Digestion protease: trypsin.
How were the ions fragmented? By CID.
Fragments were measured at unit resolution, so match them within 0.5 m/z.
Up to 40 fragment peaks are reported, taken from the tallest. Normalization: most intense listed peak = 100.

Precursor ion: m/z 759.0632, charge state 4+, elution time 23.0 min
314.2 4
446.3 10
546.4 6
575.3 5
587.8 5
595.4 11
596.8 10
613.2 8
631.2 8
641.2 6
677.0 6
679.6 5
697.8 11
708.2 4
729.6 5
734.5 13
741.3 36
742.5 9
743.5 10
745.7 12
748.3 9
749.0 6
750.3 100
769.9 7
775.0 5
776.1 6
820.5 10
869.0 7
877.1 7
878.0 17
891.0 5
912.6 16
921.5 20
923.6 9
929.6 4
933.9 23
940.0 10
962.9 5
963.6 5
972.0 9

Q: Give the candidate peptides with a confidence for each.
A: TDEEKETEETSDTADAGDSKDADTEDTK
Confidence: 99%

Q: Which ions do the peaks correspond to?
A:
m/z 596.8: b10++
m/z 641.2: y12++
m/z 677.0: y13++
m/z 697.8: b12++
m/z 708.2: y6
m/z 734.5: y14++ or y21+++
m/z 748.3: b13++
m/z 769.9: y15++
m/z 775.0: b14-H2O++
m/z 820.5: y16++
m/z 877.1: b16++
m/z 878.0: y17++
m/z 912.6: y18-H2O++
m/z 921.5: y18++
m/z 940.0: y26+++
m/z 972.0: y19++

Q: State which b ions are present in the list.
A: b10, b12, b13 and b16.

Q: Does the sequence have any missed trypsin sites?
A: No cut occurred after K5 and K20, so the count is 2.